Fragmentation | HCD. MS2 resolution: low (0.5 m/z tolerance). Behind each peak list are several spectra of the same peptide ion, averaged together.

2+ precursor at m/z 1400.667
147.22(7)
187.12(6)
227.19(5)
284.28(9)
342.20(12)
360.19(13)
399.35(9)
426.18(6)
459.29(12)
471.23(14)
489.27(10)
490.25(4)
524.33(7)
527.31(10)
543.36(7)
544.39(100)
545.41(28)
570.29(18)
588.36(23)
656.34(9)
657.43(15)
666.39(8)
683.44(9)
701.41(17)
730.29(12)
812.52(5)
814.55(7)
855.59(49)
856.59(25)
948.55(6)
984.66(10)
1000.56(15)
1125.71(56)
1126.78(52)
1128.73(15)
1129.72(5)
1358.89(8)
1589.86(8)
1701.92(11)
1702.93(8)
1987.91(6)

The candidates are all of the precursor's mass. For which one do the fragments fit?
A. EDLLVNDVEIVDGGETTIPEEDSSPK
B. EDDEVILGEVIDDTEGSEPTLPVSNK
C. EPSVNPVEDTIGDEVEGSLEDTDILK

Answer: B
Per candidate, the matched b and y ions number 3 for A, 14 for B and 3 for C.

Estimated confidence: 0.99
Peak assignments: 147.22 -> y1, 227.19 -> b2-H2O, 342.20 -> b3-H2O, 360.19 -> b3, 471.23 -> b4-H2O, 489.27 -> b4, 490.25 -> b4 iso1, 527.31 -> y5-NH3, 544.39 -> y5, 545.41 -> y5 iso1, 570.29 -> b5-H2O, 588.36 -> b5, 657.43 -> y6, 683.44 -> b6-H2O, 701.41 -> b6, 814.55 -> b7, 855.59 -> y8, 856.59 -> y8 iso1, 984.66 -> y9, 1000.56 -> b9, 1128.73 -> y11, 1129.72 -> y11 iso1, 1358.89 -> y13, 1701.92 -> y16, 1702.93 -> y16 iso1